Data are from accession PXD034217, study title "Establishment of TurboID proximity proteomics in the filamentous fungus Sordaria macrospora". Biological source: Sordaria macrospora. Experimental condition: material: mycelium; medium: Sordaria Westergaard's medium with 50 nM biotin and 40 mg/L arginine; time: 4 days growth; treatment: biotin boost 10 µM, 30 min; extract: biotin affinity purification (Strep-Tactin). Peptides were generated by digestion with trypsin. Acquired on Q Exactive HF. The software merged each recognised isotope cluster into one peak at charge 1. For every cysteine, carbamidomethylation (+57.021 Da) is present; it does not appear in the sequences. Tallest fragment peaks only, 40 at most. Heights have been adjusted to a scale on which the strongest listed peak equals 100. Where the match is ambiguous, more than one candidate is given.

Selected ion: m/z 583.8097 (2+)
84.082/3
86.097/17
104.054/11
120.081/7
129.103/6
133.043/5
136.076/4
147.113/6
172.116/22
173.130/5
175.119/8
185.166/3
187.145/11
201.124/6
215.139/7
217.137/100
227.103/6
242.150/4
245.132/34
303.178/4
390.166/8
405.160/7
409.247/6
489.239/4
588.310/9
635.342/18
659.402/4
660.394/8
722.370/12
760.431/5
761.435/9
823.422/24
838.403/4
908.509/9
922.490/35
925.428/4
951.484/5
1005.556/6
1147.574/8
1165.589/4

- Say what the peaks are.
  - immonium K-NH3, 84.082
- immonium L/I, 86.097
- immonium M, 104.054
- y1-H2O, 129.103
- immonium Y, 136.076
- y1, 147.113
- int(VT-CO), 173.130
- int(VT), 201.124
- a2, 217.137
- int(PE), 227.103
- b2, 245.132
- int(PEY), 390.166
- y3, 409.247
- int(PEYV), 489.239
- y5, 635.342
- y6, 722.370
- y7, 823.422
- y8, 922.490

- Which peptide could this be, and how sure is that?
  1. MIVTSPEYVK, 0.99

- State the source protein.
  homocitrate synthase (SMACR_00737, A0A8S8ZY16), residues 275 to 284.

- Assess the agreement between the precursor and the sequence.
  The calculated m/z equals 583.8099; accordingly, the error equals -0.4 ppm.